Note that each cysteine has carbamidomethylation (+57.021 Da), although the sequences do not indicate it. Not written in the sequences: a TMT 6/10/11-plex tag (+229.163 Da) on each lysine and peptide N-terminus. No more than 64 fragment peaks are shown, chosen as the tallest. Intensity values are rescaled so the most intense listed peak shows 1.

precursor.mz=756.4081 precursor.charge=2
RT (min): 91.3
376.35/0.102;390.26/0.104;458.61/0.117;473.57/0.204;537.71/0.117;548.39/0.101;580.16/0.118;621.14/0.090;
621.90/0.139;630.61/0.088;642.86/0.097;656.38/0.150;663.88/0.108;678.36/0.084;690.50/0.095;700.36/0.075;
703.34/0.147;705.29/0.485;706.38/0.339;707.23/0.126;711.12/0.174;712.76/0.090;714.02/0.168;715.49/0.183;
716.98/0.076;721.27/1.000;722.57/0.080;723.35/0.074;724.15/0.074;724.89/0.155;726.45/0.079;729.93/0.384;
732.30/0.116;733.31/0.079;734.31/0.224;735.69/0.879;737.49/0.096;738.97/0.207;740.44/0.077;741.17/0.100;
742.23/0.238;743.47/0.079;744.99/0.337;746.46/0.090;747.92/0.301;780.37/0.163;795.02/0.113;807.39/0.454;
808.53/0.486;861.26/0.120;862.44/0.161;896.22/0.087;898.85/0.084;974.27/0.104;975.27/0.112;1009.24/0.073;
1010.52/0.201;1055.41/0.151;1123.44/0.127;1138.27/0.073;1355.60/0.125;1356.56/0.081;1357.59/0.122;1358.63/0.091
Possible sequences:
- CISDGVIYSIR [0.90]
Chemical formula: C63[13C]4H111N16[15N]O20S
Monoisotopic mass: 1510.8017 Da
Intensity explained: 10%
Bonds covered: 3 of 10
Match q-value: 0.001
Order not shown by the fragments: I2-D4, G5-V6, I7-R11
Peak annotations:
390.26: b1
705.29: b4
807.39: y7
861.26: b6

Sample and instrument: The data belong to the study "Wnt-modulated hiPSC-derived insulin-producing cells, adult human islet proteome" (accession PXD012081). The sample comes from Homo sapiens. The sample: run type: fraction series; material: hiPSC-derived pancreatic endocrine cells and adult pancreatic islets (mixed in TMT pool); extract: basic pH reversed-phase peptide fraction. The digesting enzyme was trypsin. Note that the data were acquired on Orbitrap Fusion with CID fragmentation. Fragments were measured at unit resolution, so match them within 0.5 m/z.